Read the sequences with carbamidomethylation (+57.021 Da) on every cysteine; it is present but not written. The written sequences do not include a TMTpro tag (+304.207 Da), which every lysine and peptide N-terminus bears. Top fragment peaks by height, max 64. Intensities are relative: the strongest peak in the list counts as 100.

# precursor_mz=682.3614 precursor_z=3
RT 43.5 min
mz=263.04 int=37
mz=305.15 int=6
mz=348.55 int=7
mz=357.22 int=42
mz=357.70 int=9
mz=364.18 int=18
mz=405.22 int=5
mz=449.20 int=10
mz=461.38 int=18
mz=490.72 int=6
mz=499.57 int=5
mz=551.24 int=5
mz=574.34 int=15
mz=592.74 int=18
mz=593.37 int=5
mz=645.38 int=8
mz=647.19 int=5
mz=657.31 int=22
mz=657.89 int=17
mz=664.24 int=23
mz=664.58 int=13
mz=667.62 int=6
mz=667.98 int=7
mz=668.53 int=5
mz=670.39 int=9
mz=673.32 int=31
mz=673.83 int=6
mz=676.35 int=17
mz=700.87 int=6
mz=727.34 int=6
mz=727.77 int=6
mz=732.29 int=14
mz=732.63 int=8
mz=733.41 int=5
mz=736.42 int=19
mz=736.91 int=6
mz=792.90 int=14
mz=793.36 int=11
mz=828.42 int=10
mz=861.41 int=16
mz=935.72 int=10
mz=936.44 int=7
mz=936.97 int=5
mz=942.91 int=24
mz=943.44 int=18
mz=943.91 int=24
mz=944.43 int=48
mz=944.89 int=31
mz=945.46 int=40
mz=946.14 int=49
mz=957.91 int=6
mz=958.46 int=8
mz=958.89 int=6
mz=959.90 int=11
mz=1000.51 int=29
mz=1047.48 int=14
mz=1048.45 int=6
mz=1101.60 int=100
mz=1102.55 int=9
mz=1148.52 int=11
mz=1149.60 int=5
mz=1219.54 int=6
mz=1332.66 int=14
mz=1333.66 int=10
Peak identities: y6 (574.34), y7 (645.38), y8 (732.29), y9 (861.41), y11 (1047.48), y12 (1148.52), y13 (1219.54), y14 (1332.66), b3++ (357.22), b5++ (449.20), b8++ (592.74), b9++ (657.31), b10++ (700.87), b11++ (736.42), b13++ (828.42), b16++ (936.44), b11-H2O++ (727.34), b1 or y5 (461.38), y16++ or b12++ (792.90), parent-H2O+++ (676.35), y11 isotope (1048.45), y12 isotope (1149.60), y14 isotope (1333.66)
Sequences that fit:
1. RHDLATGEESALATGGR | 99%
Mods: only the fixed ones; Formula: C78[13C]7H142N26[15N]2O30; Mass error: +0.1 ppm; Bond coverage: 10 of 16; Observed mass: 2044.062 Da; Residues whose order the peaks leave open: R1-D3, G7-E8, L12-A13, T14-G16

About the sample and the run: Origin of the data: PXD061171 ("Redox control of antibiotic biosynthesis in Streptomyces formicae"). The sample comes from Streptomyces formicae. Conditions of this sample: material: whole-cell biomass; medium: SFM agar; time: 5 days growth. The protease used was trypsin. Fragmentation was carried out by CID, with Orbitrap Eclipse as the instrument. Low-resolution MS/MS; allow 0.5 m/z on fragment masses.